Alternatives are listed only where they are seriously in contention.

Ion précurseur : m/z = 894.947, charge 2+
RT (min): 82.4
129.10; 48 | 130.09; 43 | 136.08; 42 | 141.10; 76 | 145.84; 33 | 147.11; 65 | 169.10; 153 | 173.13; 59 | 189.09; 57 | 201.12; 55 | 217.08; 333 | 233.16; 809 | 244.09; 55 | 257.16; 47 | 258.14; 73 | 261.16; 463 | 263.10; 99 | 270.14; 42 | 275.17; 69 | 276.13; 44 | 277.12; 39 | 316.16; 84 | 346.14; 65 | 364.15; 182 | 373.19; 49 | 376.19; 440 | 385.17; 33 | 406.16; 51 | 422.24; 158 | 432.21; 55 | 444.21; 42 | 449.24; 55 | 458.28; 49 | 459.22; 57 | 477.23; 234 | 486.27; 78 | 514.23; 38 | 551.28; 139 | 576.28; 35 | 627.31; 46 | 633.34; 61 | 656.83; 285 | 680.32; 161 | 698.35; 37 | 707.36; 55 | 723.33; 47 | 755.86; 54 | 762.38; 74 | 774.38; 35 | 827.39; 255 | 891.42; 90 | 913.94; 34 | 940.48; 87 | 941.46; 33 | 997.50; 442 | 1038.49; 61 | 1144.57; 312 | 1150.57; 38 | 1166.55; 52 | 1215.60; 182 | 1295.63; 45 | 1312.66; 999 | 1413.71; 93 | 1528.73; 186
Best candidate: LFDTPAFGLFEEFQK (confident, 99%)
Mods: none; Formula: C87H121N17O24; Intensity explained: 89%; Bond coverage: 13 of 14; Protein: Aminopeptidase N (PSYICH_LOCUS12942, A0A9P0GJL7); Protein's organism: Psylliodes chrysocephalus
Peak labels:
147.11	y1
275.17	y2
422.24	y3
551.28	y4
680.32	y5
827.39	y6
940.48	y7
997.50	y8
1144.57	y9
1215.60	y10
1312.66	y11
656.83	y11^2+
1413.71	y12
707.36	y12^2+
1528.73	y13
261.16	b2
376.19	b3
477.23	b4
129.10	y1-18
130.09	y1-17
257.16	y2-18
258.14	y2-17
1295.63	y11-17
698.35	y12-18^2+
755.86	y13-18^2+
459.22	b4-18
627.31	b6-18
774.38	b7-18
233.16	a2
449.24	a4
141.10	internal-PA-28
169.10	internal-PA
189.09	internal-DT-28
217.08	internal-DT
263.10	internal-FD
270.14	internal-TPA
276.13	internal-FQ
277.12	internal-FE
316.16	internal-PAF
346.14	internal-FDT-18
364.15	internal-FDT
373.19	internal-PAFG
385.17	internal-DTPA
406.16	internal-FEE
486.27	internal-PAFGL
633.34	internal-PAFGLF

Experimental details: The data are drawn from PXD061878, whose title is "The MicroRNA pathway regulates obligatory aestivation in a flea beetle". Species of origin: Psylliodes chrysocephalus. The digesting enzyme was trypsin. MS2 spectra: HCD, acquired on Q Exactive.